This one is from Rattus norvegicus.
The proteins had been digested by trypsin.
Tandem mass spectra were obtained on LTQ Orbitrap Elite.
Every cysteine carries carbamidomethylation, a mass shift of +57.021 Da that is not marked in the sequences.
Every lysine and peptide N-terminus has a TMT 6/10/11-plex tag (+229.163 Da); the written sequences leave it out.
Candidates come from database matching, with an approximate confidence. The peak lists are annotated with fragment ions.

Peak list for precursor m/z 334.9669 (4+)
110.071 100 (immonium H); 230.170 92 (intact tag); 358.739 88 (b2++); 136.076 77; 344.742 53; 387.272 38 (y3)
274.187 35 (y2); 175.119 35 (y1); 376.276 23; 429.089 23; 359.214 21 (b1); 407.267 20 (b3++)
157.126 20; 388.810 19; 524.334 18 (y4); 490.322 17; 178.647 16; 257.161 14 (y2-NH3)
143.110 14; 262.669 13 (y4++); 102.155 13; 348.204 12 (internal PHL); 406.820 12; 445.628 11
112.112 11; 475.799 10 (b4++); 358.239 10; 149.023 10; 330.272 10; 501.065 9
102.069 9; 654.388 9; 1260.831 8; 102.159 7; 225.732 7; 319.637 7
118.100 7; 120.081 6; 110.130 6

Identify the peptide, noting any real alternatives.
EKPHLVR
Posterior probability: 0.95
Not ruled out: none

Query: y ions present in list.
y1, y2, y3 and y4.

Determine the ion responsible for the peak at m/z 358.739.
The ion at m/z 358.739 is b2++, corresponding to the first 2 residues (EK), charge 2+.

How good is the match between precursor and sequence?
That is an error of -0.6 ppm, since the calculated m/z is 334.9671.